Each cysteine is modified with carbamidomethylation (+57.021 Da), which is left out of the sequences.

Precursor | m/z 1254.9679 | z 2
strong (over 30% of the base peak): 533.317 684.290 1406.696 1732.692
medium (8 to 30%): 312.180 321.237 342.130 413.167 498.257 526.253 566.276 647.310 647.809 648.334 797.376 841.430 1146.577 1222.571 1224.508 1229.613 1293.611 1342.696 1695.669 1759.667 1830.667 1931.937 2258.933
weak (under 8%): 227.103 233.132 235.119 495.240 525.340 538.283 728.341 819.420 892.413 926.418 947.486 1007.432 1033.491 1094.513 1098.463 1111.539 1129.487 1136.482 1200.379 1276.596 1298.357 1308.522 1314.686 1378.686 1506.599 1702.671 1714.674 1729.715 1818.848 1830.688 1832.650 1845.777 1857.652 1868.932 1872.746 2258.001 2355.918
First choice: SNSSYLGSDEM[Oxidation]GS[Phospho]GDELPCDMR[Label:13C(6)] - very likely
PTMs: oxidation on M11, phosphorylation on S13 and a heavy SILAC label on R22 | Molecular formula: C88[13C]6H148N27O45PS3 | Theoretical neutral mass: 2507.9224 Da | Error: -0.4 ppm | Intensity explained: 17% | Backbone bonds with an ion: 6 of 21 | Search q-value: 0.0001 | From protein: Phosphatidylinositol 3,4,5-trisphosphate-dependent Rac exchanger 1 protein (PREX1, Q8TCU6) | Residues: 1188-1209 | Organism: Homo sapiens | Neutral mass: 2507.921 Da | Stretches of unproven order: S1-L6, G7-S13, G14-D15, P18-D20, M21-R22
Explained peaks: 312.180 -> y_2, 684.290 -> y_5, 797.376 -> y_6, 926.418 -> y_7, 1098.463 -> y_9, 1857.652 -> y_16, 1224.508 -> y_11-H3PO4, 1759.667 -> y_16-H3PO4, 1872.746 -> y_17-H3PO4

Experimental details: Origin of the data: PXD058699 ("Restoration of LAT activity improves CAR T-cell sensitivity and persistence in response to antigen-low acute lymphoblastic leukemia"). The sample material stems from Homo sapiens. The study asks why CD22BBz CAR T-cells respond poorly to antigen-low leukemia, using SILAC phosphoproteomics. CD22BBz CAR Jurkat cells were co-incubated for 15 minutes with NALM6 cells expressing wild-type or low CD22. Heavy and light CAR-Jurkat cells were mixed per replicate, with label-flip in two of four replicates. Digest: trypsin. Mass spectrometer used: Q Exactive HF-X. Multiply charged fragments may be listed at their singly charged m/z, since the data were charge-deconvoluted.